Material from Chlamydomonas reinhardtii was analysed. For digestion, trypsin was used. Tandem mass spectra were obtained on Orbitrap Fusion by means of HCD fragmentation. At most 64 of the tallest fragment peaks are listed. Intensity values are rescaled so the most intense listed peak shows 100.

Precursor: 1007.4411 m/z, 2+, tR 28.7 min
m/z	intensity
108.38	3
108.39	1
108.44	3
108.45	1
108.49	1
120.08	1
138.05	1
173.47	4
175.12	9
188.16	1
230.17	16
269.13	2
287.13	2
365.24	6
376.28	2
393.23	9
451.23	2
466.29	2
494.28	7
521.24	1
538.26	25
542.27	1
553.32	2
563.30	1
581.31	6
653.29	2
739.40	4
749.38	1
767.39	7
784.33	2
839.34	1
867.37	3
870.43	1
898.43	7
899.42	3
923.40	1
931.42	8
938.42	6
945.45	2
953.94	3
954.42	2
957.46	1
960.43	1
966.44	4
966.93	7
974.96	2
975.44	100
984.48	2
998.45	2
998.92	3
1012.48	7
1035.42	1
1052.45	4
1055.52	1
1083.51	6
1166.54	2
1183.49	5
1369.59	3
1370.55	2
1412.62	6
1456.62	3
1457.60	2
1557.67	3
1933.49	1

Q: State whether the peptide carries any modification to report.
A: Yes, it bears a TMT 6/10/11-plex tag on the N-terminus and oxidation on M8.

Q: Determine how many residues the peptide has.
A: 14 amino acid residues.

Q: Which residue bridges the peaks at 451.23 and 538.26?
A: The gap amounts to 87.03; the matching residue is serine (S) at residue mass 87.03.

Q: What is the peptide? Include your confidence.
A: (tmt)-YTSWMNAM(ox)MDSFER
Assignment confidence: 95%

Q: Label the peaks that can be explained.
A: 120.08 = imm. F, 175.12 = y_1, 230.17 = cleaved tag, 287.13 = y_2-NH3, 365.24 = a_1, 393.23 = b_1, 451.23 = y_3, 466.29 = a_2, 494.28 = b_2, 521.24 = y_4-NH3, 538.26 = y_4, 553.32 = a_3, 563.30 = b_3-H2O, 581.31 = b_3, 653.29 = y_5, 739.40 = a_4, 749.38 = b_4-H2O, 767.39 = b_4, 784.33 = y_6, 867.37 = y_7-CH4SO, 898.43 = b_5, 975.44 = p-CH4SO++, 984.48 = a_6, 998.92 = p-NH3++, 1012.48 = b_6, 1052.45 = y_9-CH4SO, 1055.52 = a_7, 1083.51 = b_7, 1183.49 = y_10-CH4SO, 1412.62 = b_10-CH4SO

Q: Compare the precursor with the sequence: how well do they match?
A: Theoretical m/z = 1007.4389, thus error = +2.1 ppm.